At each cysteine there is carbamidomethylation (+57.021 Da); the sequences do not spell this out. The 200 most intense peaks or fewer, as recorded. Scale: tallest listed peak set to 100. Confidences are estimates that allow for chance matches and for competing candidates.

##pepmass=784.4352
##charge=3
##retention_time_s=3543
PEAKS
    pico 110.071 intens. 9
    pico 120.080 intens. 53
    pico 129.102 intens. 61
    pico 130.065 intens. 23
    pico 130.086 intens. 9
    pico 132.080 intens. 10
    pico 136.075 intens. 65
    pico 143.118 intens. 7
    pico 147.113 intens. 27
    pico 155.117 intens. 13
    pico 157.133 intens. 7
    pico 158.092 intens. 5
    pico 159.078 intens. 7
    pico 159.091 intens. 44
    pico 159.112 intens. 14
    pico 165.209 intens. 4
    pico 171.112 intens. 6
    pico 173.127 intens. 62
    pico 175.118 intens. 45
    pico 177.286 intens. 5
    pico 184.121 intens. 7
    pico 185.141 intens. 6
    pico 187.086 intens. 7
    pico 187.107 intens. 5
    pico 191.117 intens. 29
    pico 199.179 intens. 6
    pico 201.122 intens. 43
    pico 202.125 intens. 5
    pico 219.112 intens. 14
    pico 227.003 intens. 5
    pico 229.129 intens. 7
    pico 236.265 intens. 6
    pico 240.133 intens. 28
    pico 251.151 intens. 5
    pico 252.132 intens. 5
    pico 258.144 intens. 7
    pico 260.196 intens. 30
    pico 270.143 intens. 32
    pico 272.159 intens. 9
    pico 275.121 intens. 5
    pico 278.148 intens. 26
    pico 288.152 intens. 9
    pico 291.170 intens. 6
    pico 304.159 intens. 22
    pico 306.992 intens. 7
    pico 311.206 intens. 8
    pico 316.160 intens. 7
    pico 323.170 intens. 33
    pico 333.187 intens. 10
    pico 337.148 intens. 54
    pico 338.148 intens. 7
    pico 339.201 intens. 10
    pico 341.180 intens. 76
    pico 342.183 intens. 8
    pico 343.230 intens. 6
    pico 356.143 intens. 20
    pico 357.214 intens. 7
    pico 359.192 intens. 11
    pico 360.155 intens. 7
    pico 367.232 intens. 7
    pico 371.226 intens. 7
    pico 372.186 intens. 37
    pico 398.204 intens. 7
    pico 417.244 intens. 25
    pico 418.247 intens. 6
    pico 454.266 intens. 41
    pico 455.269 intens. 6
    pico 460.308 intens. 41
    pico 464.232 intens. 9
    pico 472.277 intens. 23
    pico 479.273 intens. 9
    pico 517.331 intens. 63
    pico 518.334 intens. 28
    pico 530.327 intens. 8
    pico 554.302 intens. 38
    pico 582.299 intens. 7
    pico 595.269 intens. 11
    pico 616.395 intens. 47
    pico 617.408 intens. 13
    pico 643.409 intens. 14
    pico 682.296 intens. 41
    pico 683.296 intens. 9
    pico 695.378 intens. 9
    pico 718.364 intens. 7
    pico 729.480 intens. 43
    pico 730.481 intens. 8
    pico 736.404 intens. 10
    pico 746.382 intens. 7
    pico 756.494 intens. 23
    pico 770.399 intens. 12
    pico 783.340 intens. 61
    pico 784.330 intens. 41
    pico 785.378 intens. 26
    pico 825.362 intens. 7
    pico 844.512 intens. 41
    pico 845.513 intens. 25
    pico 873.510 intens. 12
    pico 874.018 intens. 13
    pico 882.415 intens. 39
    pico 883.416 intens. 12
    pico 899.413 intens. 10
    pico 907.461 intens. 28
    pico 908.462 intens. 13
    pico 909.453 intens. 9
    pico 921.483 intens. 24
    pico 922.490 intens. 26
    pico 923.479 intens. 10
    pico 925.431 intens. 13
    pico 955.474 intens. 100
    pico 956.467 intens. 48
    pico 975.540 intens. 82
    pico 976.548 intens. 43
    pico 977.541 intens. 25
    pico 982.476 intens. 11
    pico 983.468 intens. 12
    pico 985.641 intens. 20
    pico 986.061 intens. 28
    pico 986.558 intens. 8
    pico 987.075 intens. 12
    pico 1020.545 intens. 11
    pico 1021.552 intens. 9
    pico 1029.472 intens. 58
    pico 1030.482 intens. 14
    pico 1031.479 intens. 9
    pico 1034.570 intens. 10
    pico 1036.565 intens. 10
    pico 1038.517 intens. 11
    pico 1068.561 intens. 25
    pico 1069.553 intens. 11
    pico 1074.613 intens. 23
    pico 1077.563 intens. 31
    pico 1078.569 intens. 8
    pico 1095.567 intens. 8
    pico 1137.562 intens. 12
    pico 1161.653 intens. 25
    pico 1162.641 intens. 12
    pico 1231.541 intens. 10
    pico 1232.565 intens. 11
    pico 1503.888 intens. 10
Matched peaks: 147.11 y1 | 260.20 y2 | 460.31 y4 | 517.33 y5 | 616.40 y6 | 729.48 y7 | 844.51 y8 | 975.54 y9 | 1074.61 y10 | 1161.65 y11 | 907.46 b8 | 1020.55 b9 | 1077.56 b10 | 129.10 y1-H2O | 130.09 y1-NH3 | 479.27 y9-H2O²⁺ | 240.13 internal GLS-H2O | 258.14 internal GLS | 360.16 internal MDL | 371.23 internal IGLS | 136.08 imm(Y) | 159.09 imm(W) | 518.33 y5 13C | 730.48 y7 13C | 845.51 y8 13C | 908.46 b8 13C | 976.55 y9 13C | 1021.55 b9 13C | 1078.57 b10 13C
Interpretation: LKGYTSWAIGLSVMDLVGSILK (prob. 0.99)
Modifications: none
Chemical formula: C109H179N25O30S
Monoisotopic mass: 2350.2970 Da
Bond coverage: 13 of 21
Species: Homo sapiens
Observed mass: 2350.284 Da
Order not fixed by the main ion series: L1-A8, S19-I20

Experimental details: Source species: Homo sapiens. Protease for the digest: trypsin. Fragmentation type: HCD.